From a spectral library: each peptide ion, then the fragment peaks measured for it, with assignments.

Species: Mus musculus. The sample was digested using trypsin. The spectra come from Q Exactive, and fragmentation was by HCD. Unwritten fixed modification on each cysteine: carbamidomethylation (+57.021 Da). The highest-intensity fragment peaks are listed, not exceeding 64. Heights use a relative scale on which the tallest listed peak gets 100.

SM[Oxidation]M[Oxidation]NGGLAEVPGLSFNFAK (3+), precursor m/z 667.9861
147.113 19 y1
155.082 11
183.077 6
183.114 5 y3 2+
200.103 10
201.087 12
205.065 4
233.165 5
243.109 4
283.024 4
359.030 11
490.764 38 y9 2+
569.280 4
598.632 4
610.193 5 b6
648.339 15
654.323 5
661.682 14
687.795 5
692.391 10
693.403 9
696.805 6
699.424 4
706.254 9 b7-NH3
713.368 15 y6
718.860 9
723.277 17 b7
735.365 6
739.375 22
749.931 5
752.326 5
754.378 10
760.826 5
761.431 24
769.870 5
776.304 5 b8-H2O
794.317 8 b8
796.398 11
804.911 4
807.411 4
825.462 4
826.449 5 y7
849.441 4
849.953 9
852.459 19
852.928 5
853.453 26
858.530 11
861.928 11
862.423 18
863.444 16
883.468 21 y8
890.350 4
897.447 17
906.331 5 b9-NH3
923.363 14 b9
927.474 12
965.528 4
966.489 5
967.486 5
980.521 100 y9
1080.553 5
1099.614 11
1134.635 12
P(correct): 99%

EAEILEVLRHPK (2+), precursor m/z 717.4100
102.056 9 a1
110.072 15 Imm-H
120.081 8
129.103 28 y1-H2O
130.050 4
130.087 9 y1-NH3
136.076 5
147.113 22 y1
155.082 7
173.093 9 a2
183.077 14 b2-H2O
201.087 15 b2
215.140 5 internal EI-CO
226.155 20 y2-H2O
243.134 7 internal EI
244.166 100 y2
284.125 4
312.118 15 b3-H2O
314.173 5 internal AEI
316.129 11
330.130 54 b3
363.215 4 y3-H2O
381.225 14 y3
397.211 7
415.220 8 a4
425.202 10 b4-H2O
443.214 21 b4
496.307 9 y8 2+
519.302 8
520.301 9 y4-NH3
528.309 4
537.329 17 y4
552.850 19 y9 2+
556.296 9 b5
572.261 4
595.834 5 b10 2+
617.371 16 y10 2+
644.366 7
650.410 20 y5
652.888 12 y11 2+
653.370 23
653.862 9
685.346 6 b6
699.396 5
708.406 95 p-H2O 2+
710.706 5
749.479 25 y6
784.409 6 b7
860.509 5 y7-H2O
861.511 6
862.498 4
863.506 4
878.524 49 y7
951.480 4
958.449 6
958.963 5
991.606 55 y8
1035.579 5 b9-H2O
1053.594 27 b9
1104.693 17 y9
1172.650 10 b10-H2O
1173.632 7 b10-NH3
1190.655 64 b10
1233.733 4 y10
P(correct): 99%

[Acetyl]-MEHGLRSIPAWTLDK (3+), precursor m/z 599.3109
127.051 13
129.103 25 y1-H2O
130.066 5
130.087 19 y1-NH3
136.076 7
147.113 27 y1
155.046 7
159.092 7 Imm-W
169.098 6
172.072 28
175.119 12
183.113 4
183.150 5
185.165 29
187.108 4
197.129 5
201.124 4
212.104 5
213.160 29
215.140 4
223.109 6
240.135 5
244.166 4
249.159 7
257.160 4
262.141 6 y2
270.073 5
285.155 4
287.100 43
323.135 9
333.188 4
341.147 18
354.182 4
358.171 12
369.142 11
386.168 7
415.725 7 y7 2+
427.204 5 b7 2+
466.239 5
469.749 12
474.741 6 b8-H2O 2+
477.210 13
478.275 6
482.224 10
483.747 6 b8 2+
484.248 11
498.615 7 y13 3+
541.730 14
647.808 82
662.356 5 y5
678.884 13 y12 2+
700.337 58
702.367 4
704.352 100
714.352 5
742.351 7
747.416 13 y13 2+
753.886 19
811.402 29
811.916 29
830.442 24 y7
861.429 5
966.490 6 b8
1065.433 5
P(correct): 99%